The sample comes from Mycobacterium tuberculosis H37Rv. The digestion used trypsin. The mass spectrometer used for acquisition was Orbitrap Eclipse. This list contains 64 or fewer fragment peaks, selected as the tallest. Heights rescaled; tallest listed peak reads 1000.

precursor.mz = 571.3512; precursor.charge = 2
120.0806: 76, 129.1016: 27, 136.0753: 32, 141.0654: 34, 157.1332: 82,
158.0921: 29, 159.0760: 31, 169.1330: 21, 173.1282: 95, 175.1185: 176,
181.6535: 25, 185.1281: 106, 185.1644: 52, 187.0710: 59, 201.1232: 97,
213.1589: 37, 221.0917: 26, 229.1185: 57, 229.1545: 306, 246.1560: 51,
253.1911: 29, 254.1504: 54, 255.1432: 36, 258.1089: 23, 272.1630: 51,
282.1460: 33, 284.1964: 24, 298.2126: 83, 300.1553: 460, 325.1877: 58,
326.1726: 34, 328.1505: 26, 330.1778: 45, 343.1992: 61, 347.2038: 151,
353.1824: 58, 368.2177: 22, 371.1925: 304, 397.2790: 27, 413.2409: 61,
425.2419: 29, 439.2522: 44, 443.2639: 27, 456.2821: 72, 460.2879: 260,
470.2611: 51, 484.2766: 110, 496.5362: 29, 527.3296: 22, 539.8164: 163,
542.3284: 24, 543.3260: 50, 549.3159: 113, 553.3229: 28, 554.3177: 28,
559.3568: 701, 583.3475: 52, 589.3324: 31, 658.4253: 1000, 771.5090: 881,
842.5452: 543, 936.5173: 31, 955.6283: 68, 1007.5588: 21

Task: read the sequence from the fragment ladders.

Charge 2+ and m/z 571.3512 put the neutral mass of the precursor at 1140.688 Da.

Starting from water plus a proton (19.018), the y series reads from the C-terminus:
y1 175.1185: +156.1007 = R
y2 246.1560: +71.0375 = A
y3 347.2038: +101.0478 = T
y4 460.2879: +113.0841 = L/I
y5 559.3568: +99.0689 = V
y6 658.4253: +99.0685 = V
y7 771.5090: +113.0837 = L/I
y8 842.5452: +71.0362 = A
y9 955.6283: +113.0831 = L/I
Interval from the last y ion to the full peptide (MH+): 186.07 = perhaps W, or A + D, or E + G (order unknown)

Reading the b ions from the N-terminus, with a proton (1.007) as the start:
b? 187.0710: +186.0637 = perhaps W, or A + D, or E + G (order unknown)
b? 300.1553: +113.0843 = L/I
b? 371.1925: +71.0372 = A
b? 484.2766: +113.0841 = L/I
b? 583.3475: +99.0709 = V

Sequence with mass gaps: <gap 186.0637>LALVVLTAR. I and L are not distinguished.

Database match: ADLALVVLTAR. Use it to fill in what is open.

186.0637: AD, 186.064 by calculation
Whole peptide: calculated 1140.687 Da, measured 1140.688.

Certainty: confident
Annotated peaks: 157.1332 [internal LA-CO], 158.0921 [y1-NH3], 159.0760 [a2], 175.1185 [y1], 185.1281 [internal LA], 185.1644 [internal LV-CO], 187.0710 [b2], 201.1232 [internal DL-CO], 213.1589 [internal LV], 229.1185 [internal DL], 246.1560 [y2], 272.1630 [a3], 282.1460 [b3-H2O], 284.1964 [internal ALV], 298.2126 [internal LAL], 300.1553 [b3], 330.1778 [y3-NH3], 343.1992 [a4], 347.2038 [y3], 353.1824 [b4-H2O], 371.1925 [b4], 397.2790 [internal LALV], 413.2409 [internal DLAL], 443.2639 [y4-NH3], 456.2821 [a5], 460.2879 [y4], 484.2766 [b5], 542.3284 [y5-NH3], 559.3568 [y5], 583.3475 [b6], 658.4253 [y6], 771.5090 [y7], 842.5452 [y8], 955.6283 [y9]